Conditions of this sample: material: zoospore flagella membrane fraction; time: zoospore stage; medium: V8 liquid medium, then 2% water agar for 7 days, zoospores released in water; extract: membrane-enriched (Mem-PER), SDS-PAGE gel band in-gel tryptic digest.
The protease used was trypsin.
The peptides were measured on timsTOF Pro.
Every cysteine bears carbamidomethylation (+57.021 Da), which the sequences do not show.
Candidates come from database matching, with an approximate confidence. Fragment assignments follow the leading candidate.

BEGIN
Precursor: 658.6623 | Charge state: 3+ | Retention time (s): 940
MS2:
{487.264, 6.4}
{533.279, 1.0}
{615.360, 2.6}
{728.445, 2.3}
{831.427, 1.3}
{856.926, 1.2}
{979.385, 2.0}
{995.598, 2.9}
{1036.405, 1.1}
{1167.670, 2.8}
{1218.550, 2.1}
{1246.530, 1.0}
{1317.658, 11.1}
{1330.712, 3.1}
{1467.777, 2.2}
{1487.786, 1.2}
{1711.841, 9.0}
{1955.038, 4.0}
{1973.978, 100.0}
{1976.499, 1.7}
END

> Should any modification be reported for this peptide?
Nope.

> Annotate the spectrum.
487.264 y5, 615.360 y6 +K, 728.445 y7 +L, 995.598 y10 +GPI, 1330.712 y13 +YGD, 1467.777 y14 +H, 1711.841 y16 +DE, 979.385 b8, 1036.405 b9 +G, 1246.530 b11 +PI, 1218.550 a11, 1973.978 prec

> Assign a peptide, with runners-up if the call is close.
YVDEHYGDGPILKPASGR (high)

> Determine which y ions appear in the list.
y5, y6, y7, y10, y13, y14 and y16.